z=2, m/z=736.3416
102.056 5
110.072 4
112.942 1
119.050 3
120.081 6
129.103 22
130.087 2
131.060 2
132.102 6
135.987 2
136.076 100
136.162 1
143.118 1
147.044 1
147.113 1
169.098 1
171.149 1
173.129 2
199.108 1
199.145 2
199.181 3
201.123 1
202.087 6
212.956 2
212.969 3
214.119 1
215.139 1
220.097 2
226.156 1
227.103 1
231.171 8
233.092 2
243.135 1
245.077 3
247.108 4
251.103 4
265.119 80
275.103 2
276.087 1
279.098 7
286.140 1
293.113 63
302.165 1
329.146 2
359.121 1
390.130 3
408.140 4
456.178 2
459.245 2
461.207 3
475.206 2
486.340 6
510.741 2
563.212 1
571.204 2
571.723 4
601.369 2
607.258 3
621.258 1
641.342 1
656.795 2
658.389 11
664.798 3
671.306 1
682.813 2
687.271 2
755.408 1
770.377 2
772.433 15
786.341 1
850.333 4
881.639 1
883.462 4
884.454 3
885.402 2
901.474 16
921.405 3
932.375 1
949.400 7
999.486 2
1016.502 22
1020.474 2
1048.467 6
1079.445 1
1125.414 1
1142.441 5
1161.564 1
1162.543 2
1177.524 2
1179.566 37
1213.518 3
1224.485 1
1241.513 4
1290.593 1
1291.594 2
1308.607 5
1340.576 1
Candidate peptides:
  YEYDENGDRVVL [99%]
Formula: C64H94N16O24
Calculated monoisotopic mass: 1470.6627 Da
Explained intensity: 76%
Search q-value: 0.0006
Protein match: Mitogen-activated protein kinase kinase kinase 5 (MAP3K5, Q99683)
Protein positions: 675-686
Species: Homo sapiens
Precursor neutral mass: 1470.669 Da
Residues whose order the peaks leave open: none
Annotation: [(132.102, "y1+"), (231.171, "y2+"), (486.340, "y4+"), (601.369, "y5+"), (658.389, "y6+"), (772.433, "y7+"), (901.474, "y8+"), (1016.502, "y9+"), (1179.566, "y10+"), (1308.607, "y11+"), (293.113, "b2+"), (456.178, "b3+"), (571.204, "b4+"), (1142.441, "b9+"), (571.723, "b9++"), (1241.513, "b10+"), (621.258, "b10++"), (1340.576, "b11+"), (755.408, "y7-NH3+"), (883.462, "y8-H2O+"), (884.454, "y8-NH3+"), (1161.564, "y10-H2O+"), (1162.543, "y10-NH3+"), (1290.593, "y11-H2O+"), (275.103, "b2-H2O+"), (1125.414, "b9-NH3+"), (563.212, "b9-NH3++"), (1224.485, "b10-NH3+"), (265.119, "a2+"), (1213.518, "a10+"), (171.149, "internal VV-CO"), (199.145, "internal VV"), (245.077, "internal DE"), (251.103, "internal YD-CO"), (279.098, "internal YD"), (359.121, "internal DEN"), (390.130, "internal EYD-H2O"), (408.140, "internal EYD"), (102.056, "imm(E)"), (136.076, "imm(Y)"), (1291.594, "y11-H2O+ isotope")]

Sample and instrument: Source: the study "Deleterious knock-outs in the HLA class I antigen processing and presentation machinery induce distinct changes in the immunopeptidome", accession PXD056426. The sample material stems from Homo sapiens. Experimental condition: strain: HAP1; material: cultured cells; extract: HLA class I immunopeptides (W6/32 immunoprecipitation). Protease: none. Instrument = Q Exactive HF; fragmentation = HCD.